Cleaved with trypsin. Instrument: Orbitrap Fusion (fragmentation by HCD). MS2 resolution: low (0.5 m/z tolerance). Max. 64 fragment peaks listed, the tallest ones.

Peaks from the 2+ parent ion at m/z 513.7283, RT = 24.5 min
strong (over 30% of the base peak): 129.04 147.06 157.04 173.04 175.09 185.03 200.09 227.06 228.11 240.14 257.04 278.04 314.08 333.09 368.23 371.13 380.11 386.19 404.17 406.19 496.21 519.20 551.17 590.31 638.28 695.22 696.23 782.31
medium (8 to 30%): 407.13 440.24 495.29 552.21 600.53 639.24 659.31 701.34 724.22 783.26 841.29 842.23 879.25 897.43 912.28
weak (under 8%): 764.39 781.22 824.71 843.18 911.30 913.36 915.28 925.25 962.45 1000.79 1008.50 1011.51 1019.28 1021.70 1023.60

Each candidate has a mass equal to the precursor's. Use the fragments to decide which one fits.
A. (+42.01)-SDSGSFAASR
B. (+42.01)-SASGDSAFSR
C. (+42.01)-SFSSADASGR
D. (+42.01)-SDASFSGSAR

A, sequence (+42.01)-SDSGSFAASR. The b and y ions that match come to 8 for A, 2 for B, 2 for C and 5 for D.

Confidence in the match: 99%
Peak assignments:
m/z 157.04: y1-H2O
m/z 175.09: y1
m/z 227.06: b2-H2O
m/z 314.08: b3-H2O
m/z 333.09: y3
m/z 371.13: b4-H2O
m/z 404.17: y4
m/z 440.24: y9-H2O²⁺
m/z 551.17: y5
m/z 552.21: y5 iso1
m/z 638.28: y6
m/z 639.24: y6 iso1
m/z 695.22: y7
m/z 696.23: y7 iso1
m/z 764.39: y8-H2O
m/z 782.31: y8
m/z 783.26: y8 iso1
m/z 879.25: y9-H2O
m/z 897.43: y9